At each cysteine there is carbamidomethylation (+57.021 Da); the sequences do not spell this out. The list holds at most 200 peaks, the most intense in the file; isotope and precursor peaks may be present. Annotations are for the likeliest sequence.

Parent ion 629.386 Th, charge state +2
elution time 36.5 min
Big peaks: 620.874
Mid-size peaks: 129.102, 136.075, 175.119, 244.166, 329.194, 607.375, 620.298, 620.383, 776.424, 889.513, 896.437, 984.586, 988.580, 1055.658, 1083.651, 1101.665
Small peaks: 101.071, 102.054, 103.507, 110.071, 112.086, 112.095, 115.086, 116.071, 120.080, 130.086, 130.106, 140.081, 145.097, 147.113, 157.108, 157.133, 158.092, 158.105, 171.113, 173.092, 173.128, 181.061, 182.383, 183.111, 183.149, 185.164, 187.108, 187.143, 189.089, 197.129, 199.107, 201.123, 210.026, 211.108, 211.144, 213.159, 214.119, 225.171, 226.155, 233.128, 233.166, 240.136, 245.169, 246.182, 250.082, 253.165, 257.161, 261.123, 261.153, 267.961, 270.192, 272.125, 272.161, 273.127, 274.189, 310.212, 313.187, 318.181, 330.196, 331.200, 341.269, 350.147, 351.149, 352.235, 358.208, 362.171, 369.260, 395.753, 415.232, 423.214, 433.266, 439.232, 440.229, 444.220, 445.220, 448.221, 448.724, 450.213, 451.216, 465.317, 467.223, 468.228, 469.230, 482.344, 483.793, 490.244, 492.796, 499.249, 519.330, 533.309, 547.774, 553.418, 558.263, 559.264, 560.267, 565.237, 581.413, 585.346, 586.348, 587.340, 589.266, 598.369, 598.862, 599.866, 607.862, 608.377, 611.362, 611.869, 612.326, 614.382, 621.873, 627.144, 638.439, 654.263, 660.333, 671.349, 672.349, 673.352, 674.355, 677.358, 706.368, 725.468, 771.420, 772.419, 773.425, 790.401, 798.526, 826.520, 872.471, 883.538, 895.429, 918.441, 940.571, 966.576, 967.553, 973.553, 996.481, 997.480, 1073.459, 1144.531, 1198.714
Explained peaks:
- 175.119: y1
- 274.189: y2
- 533.309: y5
- 677.358: y7
- 776.424: y8
- 889.513: y9
- 988.580: y10
- 1101.665: y11
- 270.192: b2
- 369.260: b3
- 482.344: b4
- 581.413: b5
- 638.439: b6
- 725.468: b7
- 826.520: b8
- 883.538: b9
- 984.586: b10
- 492.796: b10²⁺
- 1083.651: b11
- 157.108: y1-H2O
- 158.092: y1-NH3
- 257.161: y2-NH3
- 358.208: y3-NH3
- 415.232: y4-NH3
- 660.333: y7-NH3
- 872.471: y9-NH3
- 253.165: b2-NH3
- 352.235: b3-NH3
- 465.317: b4-NH3
- 433.266: b9-H2O²⁺
- 966.576: b10-H2O
- 967.553: b10-NH3
- 483.793: b10-H2O²⁺
- 341.269: a3
- 553.418: a5
- 798.526: a8
- 1055.658: a11
- 620.383: precursor-H2O²⁺
- 620.874: precursor-NH3²⁺
- 173.128: internal TV-CO
- 185.164: internal LV-CO
- 189.089: internal ST
- 201.123: internal TV
- 213.159: internal LV
- 112.086: R-NH3 immonium
Top candidate: RLVLVGSTGTVR
Conf.: 99%
Mods: none; Elemental formula: C54H100N18O16; Intensity explained: 46%; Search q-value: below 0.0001; Measured neutral mass: 1256.757 Da; Residues the ladder does not order: none

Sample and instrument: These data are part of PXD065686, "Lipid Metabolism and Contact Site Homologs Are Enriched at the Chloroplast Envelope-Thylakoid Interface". Species: Lathyrus oleraceus. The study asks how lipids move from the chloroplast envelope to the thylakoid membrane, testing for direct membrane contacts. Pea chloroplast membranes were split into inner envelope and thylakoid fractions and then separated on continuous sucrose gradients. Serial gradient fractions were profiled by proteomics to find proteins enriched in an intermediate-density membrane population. Sample details: material: chloroplast membrane fraction; extract: sucrose gradient membrane fraction, in-gel tryptic digest. Enzyme: trypsin. Instrument = Orbitrap Eclipse.